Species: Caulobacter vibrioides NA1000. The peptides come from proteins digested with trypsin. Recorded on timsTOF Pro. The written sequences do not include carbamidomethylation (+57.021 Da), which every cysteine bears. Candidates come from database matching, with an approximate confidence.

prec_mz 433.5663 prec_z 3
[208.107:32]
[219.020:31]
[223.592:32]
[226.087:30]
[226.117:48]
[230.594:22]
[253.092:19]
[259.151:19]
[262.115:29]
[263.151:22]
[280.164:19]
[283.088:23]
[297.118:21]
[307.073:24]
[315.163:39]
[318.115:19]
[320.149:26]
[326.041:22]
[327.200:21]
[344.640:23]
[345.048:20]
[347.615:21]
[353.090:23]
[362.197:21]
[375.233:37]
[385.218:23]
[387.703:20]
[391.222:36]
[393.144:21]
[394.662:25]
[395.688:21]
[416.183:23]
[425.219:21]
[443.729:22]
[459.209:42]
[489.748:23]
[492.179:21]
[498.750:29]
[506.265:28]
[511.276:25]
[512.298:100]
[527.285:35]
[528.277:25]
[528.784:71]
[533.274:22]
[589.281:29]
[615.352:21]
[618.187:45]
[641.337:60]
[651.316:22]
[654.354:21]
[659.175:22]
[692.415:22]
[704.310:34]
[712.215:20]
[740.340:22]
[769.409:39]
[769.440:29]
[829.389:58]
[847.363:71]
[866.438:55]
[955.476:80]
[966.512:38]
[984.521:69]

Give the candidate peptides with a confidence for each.
DKATNKEHSIR
Probability correct: 0.99

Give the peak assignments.
375.233 [y3], 512.298 [y4], 641.337 [y5], 769.440 [y6], 385.218 [y6(2+)], 984.521 [y8], 528.277 [y9(2+)], 315.163 [b3], 866.438 [y7-NH3], 966.512 [y8-H2O], 226.117 [b2-H2O]

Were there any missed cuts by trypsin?
The missed-cleavage count is 2, with no cut after K2 and K6.